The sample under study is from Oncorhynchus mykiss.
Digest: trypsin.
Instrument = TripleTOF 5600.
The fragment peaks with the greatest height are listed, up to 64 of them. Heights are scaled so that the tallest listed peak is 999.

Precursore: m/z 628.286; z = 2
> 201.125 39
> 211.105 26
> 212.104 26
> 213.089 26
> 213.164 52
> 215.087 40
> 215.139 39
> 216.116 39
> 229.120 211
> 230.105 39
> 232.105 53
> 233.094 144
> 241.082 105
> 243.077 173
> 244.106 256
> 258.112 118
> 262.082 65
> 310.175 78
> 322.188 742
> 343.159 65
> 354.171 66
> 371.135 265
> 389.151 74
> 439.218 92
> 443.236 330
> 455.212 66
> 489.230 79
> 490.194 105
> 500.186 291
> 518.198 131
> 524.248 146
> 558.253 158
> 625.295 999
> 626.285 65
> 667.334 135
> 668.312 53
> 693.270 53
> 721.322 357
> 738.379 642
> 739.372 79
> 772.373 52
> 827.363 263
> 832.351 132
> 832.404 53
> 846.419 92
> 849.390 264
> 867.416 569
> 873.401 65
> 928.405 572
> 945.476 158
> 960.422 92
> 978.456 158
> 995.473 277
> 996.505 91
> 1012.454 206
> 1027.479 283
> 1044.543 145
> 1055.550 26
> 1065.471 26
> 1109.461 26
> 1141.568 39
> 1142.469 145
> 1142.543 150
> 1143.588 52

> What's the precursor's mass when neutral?
1254.557 Da, the result of (m/z minus 1.00728) times 2.

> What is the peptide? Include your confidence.
EMQEITSDFR
Chance of being right: 99%
Other possibilities: -

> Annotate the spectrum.
mz,ion
215.139,IT internal
233.094,a(2)
243.077,b(2)-H2O
322.188,y(2)
371.135,b(3)-H2O
389.151,b(3)
489.230,y(8)-H2O^2+
490.194,a(4)
500.186,b(4)-H2O
518.198,b(4)
524.248,y(4)
625.295,y(5)
738.379,y(6)
867.416,y(7)
978.456,y(8)-NH3
995.473,y(8)